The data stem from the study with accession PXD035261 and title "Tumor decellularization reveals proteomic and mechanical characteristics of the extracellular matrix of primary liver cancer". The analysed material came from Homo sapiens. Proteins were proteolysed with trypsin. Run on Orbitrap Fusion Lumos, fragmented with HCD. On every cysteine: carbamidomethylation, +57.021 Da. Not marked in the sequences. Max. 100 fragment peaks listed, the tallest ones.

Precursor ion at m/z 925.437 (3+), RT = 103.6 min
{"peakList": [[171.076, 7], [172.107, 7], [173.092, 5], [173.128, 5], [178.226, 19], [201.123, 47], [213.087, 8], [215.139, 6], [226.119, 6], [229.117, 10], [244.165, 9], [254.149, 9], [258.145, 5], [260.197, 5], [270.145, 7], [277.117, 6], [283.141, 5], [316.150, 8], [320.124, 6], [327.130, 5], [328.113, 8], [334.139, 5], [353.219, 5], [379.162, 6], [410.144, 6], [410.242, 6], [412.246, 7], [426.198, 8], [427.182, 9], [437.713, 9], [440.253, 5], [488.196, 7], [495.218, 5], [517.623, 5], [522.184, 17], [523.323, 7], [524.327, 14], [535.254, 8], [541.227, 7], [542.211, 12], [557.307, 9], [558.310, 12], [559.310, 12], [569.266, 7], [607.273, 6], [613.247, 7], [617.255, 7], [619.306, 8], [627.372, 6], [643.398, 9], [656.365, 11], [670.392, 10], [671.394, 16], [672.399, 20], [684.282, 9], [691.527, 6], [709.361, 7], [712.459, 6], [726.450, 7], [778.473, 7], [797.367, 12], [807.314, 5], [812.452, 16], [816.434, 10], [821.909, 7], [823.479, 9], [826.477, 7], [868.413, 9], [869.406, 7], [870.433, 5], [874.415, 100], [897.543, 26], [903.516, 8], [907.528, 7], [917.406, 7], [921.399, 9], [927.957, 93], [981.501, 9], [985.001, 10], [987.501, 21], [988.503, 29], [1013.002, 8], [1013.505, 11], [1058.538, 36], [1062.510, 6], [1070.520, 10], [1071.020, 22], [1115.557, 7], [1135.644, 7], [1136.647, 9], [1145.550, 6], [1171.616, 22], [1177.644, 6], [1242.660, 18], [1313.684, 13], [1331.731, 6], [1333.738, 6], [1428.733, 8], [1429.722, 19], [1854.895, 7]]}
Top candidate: N(deam)ISDGFDGIPDN(deam)VDAALALPAHSYSGR, high
Calculated mass: 2773.2831 Da; Intensity explained: 45%; Source protein: Vitronectin (VTN, P04004); Protein's organism: Homo sapiens; Stretches of unproven order: N1-I2, D4-G5, P10-D11, N12-V13, P20-H22, S23-R27
Assigned peaks:
* 874.415 = y8
* 927.957 = y18^2
* 201.123 = a2
* 1058.538 = y10
* 1071.020 = y21^2 iso1
* 1171.616 = y11
* 987.501 = y9
* 1242.660 = y12
* 1313.684 = y13
* 542.211 = internal PDN(deam)VD
* 1013.505 = y20^2 iso1
* 229.117 = b2
* 1070.520 = y21^2
* 427.182 = internal PDN(deam)V
* 437.713 = y8^2
* 316.150 = b3
* 1013.002 = y20^2
* 328.113 = internal PDN(deam)
* 1428.733 = y14
* 821.909 = y16^2
* 617.255 = b6-H2O
* 569.266 = y5
* 613.247 = internal PDN(deam)VDA
* 1854.895 = y18
* 488.196 = b5
* 320.124 = internal DGF
* 353.219 = internal ALPA
* 807.314 = b8